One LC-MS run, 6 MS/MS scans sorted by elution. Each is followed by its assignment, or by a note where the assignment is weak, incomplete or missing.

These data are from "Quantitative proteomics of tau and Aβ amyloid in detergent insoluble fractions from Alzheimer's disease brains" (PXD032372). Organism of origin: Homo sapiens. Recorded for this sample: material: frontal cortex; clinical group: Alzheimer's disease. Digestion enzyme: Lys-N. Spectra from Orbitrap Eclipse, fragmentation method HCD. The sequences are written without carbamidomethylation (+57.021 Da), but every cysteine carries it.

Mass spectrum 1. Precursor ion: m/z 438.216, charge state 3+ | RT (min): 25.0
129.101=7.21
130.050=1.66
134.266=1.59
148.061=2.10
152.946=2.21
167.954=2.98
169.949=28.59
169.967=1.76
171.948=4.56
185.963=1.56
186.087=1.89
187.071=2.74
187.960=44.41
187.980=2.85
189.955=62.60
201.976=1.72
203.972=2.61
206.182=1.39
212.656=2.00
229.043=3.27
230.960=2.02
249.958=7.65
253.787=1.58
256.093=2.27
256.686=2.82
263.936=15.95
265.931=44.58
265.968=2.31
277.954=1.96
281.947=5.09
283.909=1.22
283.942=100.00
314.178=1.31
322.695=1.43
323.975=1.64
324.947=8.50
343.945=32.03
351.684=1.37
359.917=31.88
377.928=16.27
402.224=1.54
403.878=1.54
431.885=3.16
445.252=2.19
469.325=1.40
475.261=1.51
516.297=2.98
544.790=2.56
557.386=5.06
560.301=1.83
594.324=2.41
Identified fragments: -
Likeliest peptide: no reliable match
Neutral mass: 1311.626 Da

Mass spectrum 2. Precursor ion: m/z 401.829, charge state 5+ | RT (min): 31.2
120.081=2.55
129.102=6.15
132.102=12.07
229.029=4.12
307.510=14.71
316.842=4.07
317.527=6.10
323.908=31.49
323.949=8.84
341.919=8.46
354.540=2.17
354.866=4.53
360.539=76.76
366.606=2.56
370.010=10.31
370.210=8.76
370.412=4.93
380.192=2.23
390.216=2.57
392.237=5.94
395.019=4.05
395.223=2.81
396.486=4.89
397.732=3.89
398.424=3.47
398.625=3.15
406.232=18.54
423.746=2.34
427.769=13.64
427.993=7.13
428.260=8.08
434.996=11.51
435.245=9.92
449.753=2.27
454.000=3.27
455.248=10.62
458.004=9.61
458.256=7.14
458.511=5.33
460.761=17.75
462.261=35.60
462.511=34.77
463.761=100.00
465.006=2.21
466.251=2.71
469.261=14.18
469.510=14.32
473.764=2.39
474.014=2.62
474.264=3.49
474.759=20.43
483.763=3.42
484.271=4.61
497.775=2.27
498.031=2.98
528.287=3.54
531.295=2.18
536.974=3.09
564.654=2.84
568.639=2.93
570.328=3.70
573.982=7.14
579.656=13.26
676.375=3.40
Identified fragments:
* 132.102 = y_1 +L
* 397.732 = y_6++
* 317.527 = y_7+++ +R
* 360.539 = y_8+++ +E
* 463.761 = b_7++
* 528.287 = b_8++ +E
* 536.974 = b_12+++
* 579.656 = b_13+++ +Q
* 380.192 = y_3-NH3
* 531.295 = y_8-H2O++
* 455.248 = b_7-NH3++
* 398.424 = parent-NH3^5
* 370.210 = QLQ internal
* 398.625 = parent-NH3^5 isotope
Likeliest peptide: KRRQLEDERRQLQHL
Probability correct: 0.90
Mods: none; Backbone bonds with an ion: 6 of 14; Neutral mass: 2004.109 Da; Stretches of unproven order: K1-D7, R10-L12

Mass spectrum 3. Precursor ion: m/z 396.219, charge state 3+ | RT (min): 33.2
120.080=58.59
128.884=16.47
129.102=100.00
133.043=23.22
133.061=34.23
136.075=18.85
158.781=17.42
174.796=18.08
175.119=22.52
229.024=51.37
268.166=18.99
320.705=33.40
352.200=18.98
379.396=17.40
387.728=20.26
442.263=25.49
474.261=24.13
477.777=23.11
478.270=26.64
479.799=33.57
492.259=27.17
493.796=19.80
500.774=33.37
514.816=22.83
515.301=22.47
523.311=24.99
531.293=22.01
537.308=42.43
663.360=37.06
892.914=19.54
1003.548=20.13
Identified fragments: -
Likeliest peptide: none found
Neutral mass: 1185.635 Da

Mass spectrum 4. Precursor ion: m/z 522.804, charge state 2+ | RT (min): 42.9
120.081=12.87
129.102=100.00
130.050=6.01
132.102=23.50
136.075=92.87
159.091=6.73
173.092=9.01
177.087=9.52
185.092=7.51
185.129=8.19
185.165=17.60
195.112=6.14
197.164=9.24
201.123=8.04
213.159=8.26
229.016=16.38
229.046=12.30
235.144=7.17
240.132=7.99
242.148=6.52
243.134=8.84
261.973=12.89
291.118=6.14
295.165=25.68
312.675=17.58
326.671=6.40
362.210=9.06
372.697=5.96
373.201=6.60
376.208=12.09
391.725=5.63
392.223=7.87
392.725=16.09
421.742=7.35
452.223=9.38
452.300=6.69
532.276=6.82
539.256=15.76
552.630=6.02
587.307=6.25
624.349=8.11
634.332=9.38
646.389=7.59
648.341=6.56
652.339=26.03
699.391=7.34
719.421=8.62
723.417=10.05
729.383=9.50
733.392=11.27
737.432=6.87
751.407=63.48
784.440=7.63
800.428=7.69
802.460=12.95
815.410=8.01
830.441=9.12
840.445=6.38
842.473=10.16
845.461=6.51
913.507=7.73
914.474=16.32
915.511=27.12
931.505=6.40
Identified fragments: -
Likeliest peptide: none found
Neutral mass: 1043.593 Da

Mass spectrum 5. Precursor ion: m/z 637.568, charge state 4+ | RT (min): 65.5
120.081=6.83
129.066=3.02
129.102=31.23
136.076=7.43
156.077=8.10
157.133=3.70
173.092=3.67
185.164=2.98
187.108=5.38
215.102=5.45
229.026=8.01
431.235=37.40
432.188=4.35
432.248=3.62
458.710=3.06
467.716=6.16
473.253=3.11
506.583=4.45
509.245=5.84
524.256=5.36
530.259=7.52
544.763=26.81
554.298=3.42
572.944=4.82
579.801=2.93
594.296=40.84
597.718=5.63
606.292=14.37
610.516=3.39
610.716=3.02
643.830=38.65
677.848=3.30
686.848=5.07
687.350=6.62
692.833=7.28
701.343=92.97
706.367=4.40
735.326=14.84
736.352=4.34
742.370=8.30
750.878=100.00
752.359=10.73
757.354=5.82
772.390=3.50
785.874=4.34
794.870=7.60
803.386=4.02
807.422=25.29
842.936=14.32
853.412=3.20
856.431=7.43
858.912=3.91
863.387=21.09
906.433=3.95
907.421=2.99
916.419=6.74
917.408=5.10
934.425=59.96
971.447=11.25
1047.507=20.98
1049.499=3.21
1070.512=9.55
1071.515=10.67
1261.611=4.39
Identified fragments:
* 431.235 = y_3 +QRQ
* 509.245 = y_8++
* 544.763 = y_9++ +A
* 594.296 = y_10++ +V
* 643.830 = y_11++ +V
* 701.343 = y_12++ +D
* 750.878 = y_13++ +V
* 807.422 = y_14++ +I
* 842.936 = y_15++ +A
* 606.292 = b_6
* 735.326 = b_7 +E
* 863.387 = b_8 +Q
* 934.425 = b_9 +A
* 467.716 = b_9++
* 1047.507 = b_10 +I
* 524.256 = b_10++
* 1261.611 = b_12 +VD
* 129.066 = y_1-H2O
* 1070.512 = y_9-H2O
* 692.833 = y_12-NH3++
* 742.370 = y_13-NH3++
* 473.253 = b_5-H2O
* 916.419 = b_9-H2O
* 458.710 = b_9-H2O++
* 906.433 = a_9
* 187.108 = VD-CO internal
* 215.102 = VD internal
* 120.081 = Imm-F
* 1071.515 = y_9-H2O isotope
Likeliest peptide: KGFGTDEQAIVDVVANRSNDQRQ
Probability correct: 0.99
Mods: none; Backbone bonds with an ion: 11 of 22; Neutral mass: 2546.243 Da; Stretches of unproven order: K1-D6, N16-D20, Q21-Q23

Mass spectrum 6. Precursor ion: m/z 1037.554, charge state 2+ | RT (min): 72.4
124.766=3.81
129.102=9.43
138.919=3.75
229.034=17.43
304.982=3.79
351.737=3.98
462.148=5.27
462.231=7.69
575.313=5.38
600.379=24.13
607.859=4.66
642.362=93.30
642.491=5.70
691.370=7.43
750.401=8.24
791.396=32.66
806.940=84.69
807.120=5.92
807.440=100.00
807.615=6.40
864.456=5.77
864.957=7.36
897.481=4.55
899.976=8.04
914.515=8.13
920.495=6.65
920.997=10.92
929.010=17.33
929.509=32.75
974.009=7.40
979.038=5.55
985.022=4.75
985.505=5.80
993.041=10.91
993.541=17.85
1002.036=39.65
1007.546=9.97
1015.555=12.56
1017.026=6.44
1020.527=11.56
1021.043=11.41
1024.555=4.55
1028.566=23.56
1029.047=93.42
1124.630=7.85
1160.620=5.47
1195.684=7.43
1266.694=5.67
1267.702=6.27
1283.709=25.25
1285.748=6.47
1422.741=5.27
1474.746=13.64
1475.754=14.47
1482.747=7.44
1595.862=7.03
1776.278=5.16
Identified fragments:
* 600.379 = y_5
* 914.515 = y_8 +NAE
* 1283.709 = y_12
* 642.362 = y_12++
* 750.401 = y_14++ +TD
* 806.940 = y_15++ +L
* 864.456 = y_16++ +D
* 899.976 = y_17++ +A
* 462.231 = b_4
* 575.313 = b_5 +L
* 791.396 = b_7 +TD
* 1160.620 = b_11
* 1474.746 = b_14 +NAE
* 929.010 = b_17++ +LLR
* 993.041 = b_18++ +Q
* 897.481 = y_8-NH3
* 1124.630 = y_10-NH3
* 1266.694 = y_12-NH3
* 691.370 = y_13-NH3++
* 1482.747 = y_14-NH3
* 1595.862 = y_15-NH3
* 920.495 = b_17-NH3++
* 1028.566 = parent-H2O++
* 1029.047 = parent-NH3++
* 807.440 = y_15++ isotope
* 864.957 = y_16++ isotope
* 920.997 = b_17-NH3++ isotope
* 929.509 = b_17++ isotope
* 993.541 = b_18++ isotope
* 1267.702 = y_12-NH3 isotope
* 1475.754 = b_14 isotope
Likeliest peptide: KFADLTDAAARNAELLRQA
Probability correct: 0.99
Mods: none; Backbone bonds with an ion: 9 of 18; Neutral mass: 2073.093 Da; Stretches of unproven order: K1-F2, T6-D7, A8-R11, N12-E14, L15-R17